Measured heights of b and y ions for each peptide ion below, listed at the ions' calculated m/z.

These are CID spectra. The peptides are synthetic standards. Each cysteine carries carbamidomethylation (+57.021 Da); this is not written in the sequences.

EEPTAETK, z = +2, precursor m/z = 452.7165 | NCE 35
147.11(6) (y1)
248.16(30) (y2)
259.09(17) (b2)
275.15(2) (y5²⁺)
323.67(100) (y6²⁺)
356.15(5) (b3)
377.20(33) (y3)
448.24(3) (y4)
528.23(11) (b5)
549.29(7) (y5)
646.34(29) (y6)
657.27(3) (b6)
758.32(1) (b7)

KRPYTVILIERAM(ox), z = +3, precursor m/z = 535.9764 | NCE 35
166.05(7) (y1)
197.10(2) (y3²⁺)
237.09(5) (y2)
273.16(1) (b4²⁺)
285.20(5) (b2)
318.16(11) (y5²⁺)
373.22(10) (b6²⁺)
374.70(17) (y6²⁺)
382.26(1) (b3)
393.19(20) (y3)
429.76(85) (b7²⁺)
431.25(18) (y7²⁺)
480.78(5) (y8²⁺)
486.31(100) (b8²⁺)
522.23(71) (y4)
531.30(1) (y9²⁺)
542.85(27) (b9²⁺)
545.32(2) (b4)
607.37(23) (b10²⁺)
612.84(1) (y10²⁺)
635.32(97) (y5)
646.37(3) (b5)
661.36(3) (y11²⁺)
685.42(28) (b11²⁺)
720.94(64) (b12²⁺)
739.41(17) (y12²⁺)
745.44(19) (b6)
748.40(50) (y6)
858.52(24) (b7)
861.49(9) (y7)
960.55(1) (y8)
971.60(9) (b8)
1061.60(1) (y9)

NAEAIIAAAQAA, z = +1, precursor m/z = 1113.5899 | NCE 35
360.19(1) (y4)
386.17(1) (b4)
431.22(1) (y5)
499.25(1) (b5)
502.26(1) (y6)
612.34(3) (b6)
615.35(1) (y7)
683.37(4) (b7)
728.43(1) (y8)
754.41(13) (b8)
799.47(1) (y9)
825.45(32) (b9)
928.51(1) (y10)
953.51(19) (b10)
999.55(1) (y11)
1024.54(100) (b11)

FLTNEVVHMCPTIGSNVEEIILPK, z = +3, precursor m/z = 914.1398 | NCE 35
261.16(1) (b2)
292.21(1) (y5²⁺)
357.25(11) (y3)
362.21(1) (b3)
421.26(1) (y7²⁺)
470.33(5) (y4)
470.75(5) (b8²⁺)
470.79(5) (y8²⁺)
476.25(1) (b4)
536.27(1) (b9²⁺)
571.33(3) (y10²⁺)
583.42(4) (y5)
599.84(3) (y11²⁺)
605.29(3) (b5)
616.28(8) (b10²⁺)
664.81(4) (b11²⁺)
704.36(3) (b6)
706.90(34) (y13²⁺)
712.46(11) (y6)
715.33(14) (b12²⁺)
755.43(82) (y14²⁺)
771.88(29) (b13²⁺)
800.39(19) (b14²⁺)
803.43(4) (b7)
835.45(17) (y15²⁺)
841.50(33) (y7)
843.90(10) (b15²⁺)
900.92(2) (b16²⁺)
900.97(9) (y16²⁺)
940.49(15) (b8)
940.57(15) (y8)
969.49(17) (y17²⁺)
1014.98(5) (b18²⁺)
1054.61(24) (y9)
1071.53(11) (b9)
1141.65(30) (y10)
1190.11(5) (y21²⁺)
1198.67(100) (y11)
1231.56(62) (b10)
1240.63(59) (y22²⁺)
1249.13(22) (b22²⁺)
1297.17(3) (y23²⁺)
1311.75(8) (y12)
1328.61(1) (b11)
1412.80(4) (y13)
1429.66(4) (b12)
1509.85(8) (y14)
1542.74(4) (b13)
1599.77(1) (b14)
1669.88(1) (y15)
1686.80(1) (b15)

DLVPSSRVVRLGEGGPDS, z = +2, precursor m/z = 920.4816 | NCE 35
318.13(1) (y3)
328.19(1) (b3)
375.15(1) (y4)
425.24(1) (b4)
432.17(1) (y5)
444.21(1) (y9²⁺)
477.27(1) (b9²⁺)
512.27(1) (b5)
543.28(1) (y11²⁺)
555.32(1) (b10²⁺)
561.22(1) (y6)
599.30(1) (b6)
611.87(1) (b11²⁺)
618.24(1) (y7)
621.33(1) (y12²⁺)
640.38(2) (b12²⁺)
664.85(1) (y13²⁺)
704.90(13) (b13²⁺)
708.37(1) (y14²⁺)
731.32(1) (y8)
733.41(1) (b14²⁺)
755.40(1) (b7)
756.89(7) (y15²⁺)
761.92(2) (b15²⁺)
806.43(2) (y16²⁺)
810.45(24) (b16²⁺)
854.47(2) (b8)
862.97(56) (y17²⁺)
867.96(100) (b17²⁺)
887.42(2) (y9)
953.54(1) (b9)
986.49(1) (y10)
1085.56(2) (y11)
1109.64(1) (b10)
1222.73(1) (b11)
1241.66(1) (y12)
1279.75(1) (b12)
1328.69(1) (y13)
1408.79(1) (b13)
1415.72(1) (y14)
1465.81(1) (b14)
1512.78(1) (y15)
1522.83(1) (b15)
1611.84(1) (y16)
1619.89(1) (b16)

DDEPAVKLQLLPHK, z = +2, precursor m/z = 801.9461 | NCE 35
231.06(1) (b2)
284.17(6) (y2)
360.10(3) (b3)
378.18(1) (b7²⁺)
381.22(50) (y3)
457.16(3) (b4)
494.31(17) (y4)
528.19(9) (b5)
555.30(1) (b10²⁺)
573.87(6) (y10²⁺)
607.39(9) (y5)
611.84(2) (b11²⁺)
622.40(100) (y11²⁺)
627.26(17) (b6)
660.36(1) (b12²⁺)
686.92(87) (y12²⁺)
728.89(33) (b13²⁺)
735.45(16) (y6)
744.43(39) (y13²⁺)
755.36(3) (b7)
848.54(25) (y7)
868.44(11) (b8)
976.63(37) (y8)
996.50(10) (b9)
1075.70(9) (y9)
1109.58(13) (b10)
1146.74(4) (y10)
1222.67(43) (b11)
1243.79(8) (y11)
1319.72(2) (b12)
1372.83(1) (y12)
1456.78(5) (b13)

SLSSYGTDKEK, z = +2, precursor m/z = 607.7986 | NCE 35
201.12(9) (b2)
276.16(4) (y2)
288.16(4) (b3)
339.18(4) (y6²⁺)
375.19(1) (b4)
404.25(17) (y3)
420.71(6) (y7²⁺)
464.22(7) (y8²⁺)
470.22(1) (b9²⁺)
507.74(100) (y9²⁺)
519.28(5) (y4)
534.75(1) (b10²⁺)
538.25(3) (b5)
564.28(9) (y10²⁺)
595.27(1) (b6)
620.33(5) (y5)
677.35(43) (y6)
696.32(1) (b7)
811.35(9) (b8)
840.41(27) (y7)
927.44(21) (y8)
939.44(3) (b9)
1014.47(55) (y9)
1068.48(13) (b10)
1127.56(1) (y10)